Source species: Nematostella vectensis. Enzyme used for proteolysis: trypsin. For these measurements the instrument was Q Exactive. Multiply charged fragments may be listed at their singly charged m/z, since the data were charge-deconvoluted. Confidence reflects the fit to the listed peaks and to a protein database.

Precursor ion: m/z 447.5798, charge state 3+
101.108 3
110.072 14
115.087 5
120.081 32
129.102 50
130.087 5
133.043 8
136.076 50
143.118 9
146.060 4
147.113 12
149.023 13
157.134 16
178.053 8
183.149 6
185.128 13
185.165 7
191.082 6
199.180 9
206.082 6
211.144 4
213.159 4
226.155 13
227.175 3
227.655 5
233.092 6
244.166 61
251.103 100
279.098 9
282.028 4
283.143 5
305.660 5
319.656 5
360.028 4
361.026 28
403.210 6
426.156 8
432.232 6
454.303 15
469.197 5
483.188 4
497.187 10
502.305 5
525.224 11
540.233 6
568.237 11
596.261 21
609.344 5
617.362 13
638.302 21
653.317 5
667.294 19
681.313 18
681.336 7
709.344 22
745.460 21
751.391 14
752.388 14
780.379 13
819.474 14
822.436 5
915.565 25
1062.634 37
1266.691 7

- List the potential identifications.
  DYFGIKYPLPK
ID confidence: 99%

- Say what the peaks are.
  {"147.11": "y1", "244.17": "y2", "454.30": "y4", "227.66": "y4^2", "617.36": "y5", "745.46": "y6", "915.57": "y8", "1062.63": "y9", "279.10": "b2", "483.19": "b4", "129.10": "y1-H2O", "130.09": "y1-NH3", "226.16": "y2-H2O", "251.10": "a2", "183.15": "internal PL-CO", "211.14": "internal PL", "502.31": "internal IKYP", "101.11": "immonium K", "120.08": "immonium F", "136.08": "immonium Y"}

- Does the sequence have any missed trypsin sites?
  Yes, 1; the enzyme did not cut after K6.

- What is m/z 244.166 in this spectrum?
  m/z 244.166 is assigned as y2, that is, the last 2 residues (PK), charge 1+.

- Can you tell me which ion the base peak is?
  For m/z 251.103, the assignment is a2: the first 2 residues (DY), charge 1+, minus CO.